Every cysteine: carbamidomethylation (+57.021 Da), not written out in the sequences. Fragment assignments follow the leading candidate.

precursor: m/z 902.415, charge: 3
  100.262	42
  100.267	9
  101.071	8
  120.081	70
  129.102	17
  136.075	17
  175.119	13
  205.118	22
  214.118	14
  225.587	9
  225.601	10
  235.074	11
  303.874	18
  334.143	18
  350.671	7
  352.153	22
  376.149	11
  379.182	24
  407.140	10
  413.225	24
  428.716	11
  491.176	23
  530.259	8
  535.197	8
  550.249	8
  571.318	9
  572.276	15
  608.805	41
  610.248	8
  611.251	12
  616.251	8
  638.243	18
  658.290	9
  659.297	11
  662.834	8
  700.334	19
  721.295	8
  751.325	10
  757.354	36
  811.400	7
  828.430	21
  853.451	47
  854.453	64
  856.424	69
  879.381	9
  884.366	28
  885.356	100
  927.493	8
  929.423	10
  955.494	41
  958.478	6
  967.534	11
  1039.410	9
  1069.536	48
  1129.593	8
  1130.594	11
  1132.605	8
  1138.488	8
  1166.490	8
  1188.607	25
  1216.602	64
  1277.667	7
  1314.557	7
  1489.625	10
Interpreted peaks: 205.118 y2, 352.153 y3, 611.251 y5, 1489.625 y12, 572.276 b5, 700.334 b6, 350.671 b6++, 757.354 b7, 379.182 b7++, 856.424 b8, 428.716 b8++, 955.494 b9, 1069.536 b10, 1216.602 b11, 608.805 b11++, 334.143 y3-H2O, 721.295 y6-H2O, 828.430 a8, 927.493 a9, 1188.607 a11, 214.118 internal VN, 235.074 internal M(+15.99)S, 376.149 internal PYD, 407.140 internal CVM(+15.99), 491.176 internal PYDD, 535.197 internal QCVM(+15.99), 638.243 internal PYDDF, 751.325 internal PYDDFI, 101.071 imm Q, 120.081 imm F, 136.075 imm Y
Sequences that fit:
  RDTAQQGVVNFPYDDFIQCVM(+15.99)SV (fairly confident, 90%)
Matched intensity: 56%; Cleavages seen: 10 of 22; Protein match: Sorcin (SRI, P30626); Species: Homo sapiens; Neutral mass: 2704.223 Da
Another precursor seems to contribute: CLGNGNPPPEEFLFYLPGQPEGIR, 3+, precursor 901.10. Ions: 175.119 y1, 571.318 y5, 616.251 b6, 853.451 y8, 1129.593 y10

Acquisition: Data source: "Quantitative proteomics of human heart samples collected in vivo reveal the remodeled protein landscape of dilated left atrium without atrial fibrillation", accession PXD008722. This one is from Homo sapiens. Protein digestion was performed with trypsin. Setup: Q Exactive, HCD.